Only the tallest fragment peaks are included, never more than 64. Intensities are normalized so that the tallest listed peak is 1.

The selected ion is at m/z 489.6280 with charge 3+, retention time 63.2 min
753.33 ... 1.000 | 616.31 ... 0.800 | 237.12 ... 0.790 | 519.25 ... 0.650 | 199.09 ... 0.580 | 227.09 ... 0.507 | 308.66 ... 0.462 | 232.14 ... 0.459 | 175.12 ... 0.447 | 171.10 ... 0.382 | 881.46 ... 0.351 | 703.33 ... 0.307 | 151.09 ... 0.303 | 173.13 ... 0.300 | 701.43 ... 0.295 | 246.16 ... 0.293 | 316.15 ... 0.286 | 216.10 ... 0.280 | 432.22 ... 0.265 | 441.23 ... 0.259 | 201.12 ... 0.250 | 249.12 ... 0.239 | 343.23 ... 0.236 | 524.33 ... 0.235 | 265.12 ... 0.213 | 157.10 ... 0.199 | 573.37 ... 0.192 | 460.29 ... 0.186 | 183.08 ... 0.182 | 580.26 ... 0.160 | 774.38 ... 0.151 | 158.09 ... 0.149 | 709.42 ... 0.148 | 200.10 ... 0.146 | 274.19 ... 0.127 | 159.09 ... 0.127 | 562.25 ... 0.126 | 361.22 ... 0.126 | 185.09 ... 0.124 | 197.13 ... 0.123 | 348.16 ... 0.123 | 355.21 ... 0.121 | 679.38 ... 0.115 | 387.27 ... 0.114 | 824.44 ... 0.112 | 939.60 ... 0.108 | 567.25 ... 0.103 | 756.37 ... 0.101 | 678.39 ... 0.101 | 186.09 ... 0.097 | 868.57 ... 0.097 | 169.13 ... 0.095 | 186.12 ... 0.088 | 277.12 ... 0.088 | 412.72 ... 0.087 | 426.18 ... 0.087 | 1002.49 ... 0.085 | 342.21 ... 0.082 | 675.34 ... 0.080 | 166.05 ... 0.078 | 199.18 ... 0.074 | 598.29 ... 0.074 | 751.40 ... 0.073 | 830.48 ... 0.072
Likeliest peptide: AQSQLAAK[Carbamidomethyl]IGVPVK
Assignment confidence: 35%
Observed mass: 1465.862 Da
Annotation:
753.33 ... 1.000 ? | 616.31 ... 0.800 ? | 237.12 ... 0.790 ? | 519.25 ... 0.650 ? | 199.09 ... 0.580 ? | 227.09 ... 0.507 ? | 308.66 ... 0.462 ? | 232.14 ... 0.459 ? | 175.12 ... 0.447 ? | 171.10 ... 0.382 ? | 881.46 ... 0.351 ? | 703.33 ... 0.307 ? | 151.09 ... 0.303 ? | 173.13 ... 0.300 ? | 701.43 ... 0.295 ? | 246.16 ... 0.293 ? | 316.15 ... 0.286 ? | 216.10 ... 0.280 ? | 432.22 ... 0.265 ? | 441.23 ... 0.259 ? | 201.12 ... 0.250 ? | 249.12 ... 0.239 ? | 343.23 ... 0.236 y3 | 524.33 ... 0.235 ? | 265.12 ... 0.213 ? | 157.10 ... 0.199 ? | 573.37 ... 0.192 ? | 460.29 ... 0.186 ? | 183.08 ... 0.182 b2-NH3 | 580.26 ... 0.160 ? | 774.38 ... 0.151 ? | 158.09 ... 0.149 ? | 709.42 ... 0.148 ? | 200.10 ... 0.146 b2 | 274.19 ... 0.127 ? | 159.09 ... 0.127 ? | 562.25 ... 0.126 ? | 361.22 ... 0.126 ? | 185.09 ... 0.124 ? | 197.13 ... 0.123 ? | 348.16 ... 0.123 ? | 355.21 ... 0.121 ? | 679.38 ... 0.115 ? | 387.27 ... 0.114 ? | 824.44 ... 0.112 ? | 939.60 ... 0.108 y9 | 567.25 ... 0.103 ? | 756.37 ... 0.101 ? | 678.39 ... 0.101 ? | 186.09 ... 0.097 ? | 868.57 ... 0.097 y8 | 169.13 ... 0.095 ? | 186.12 ... 0.088 ? | 277.12 ... 0.088 ? | 412.72 ... 0.087 ? | 426.18 ... 0.087 ? | 1002.49 ... 0.085 ? | 342.21 ... 0.082 ? | 675.34 ... 0.080 ? | 166.05 ... 0.078 ? | 199.18 ... 0.074 ? | 598.29 ... 0.074 ? | 751.40 ... 0.073 ? | 830.48 ... 0.072 ?

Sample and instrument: Derived from Bombyx mori. Experimental condition: material: whole animal; time: egg, freshly laid (white); stage: egg. The protease here was trypsin. Note that the data were acquired on Orbitrap Exploris 480 with HCD fragmentation.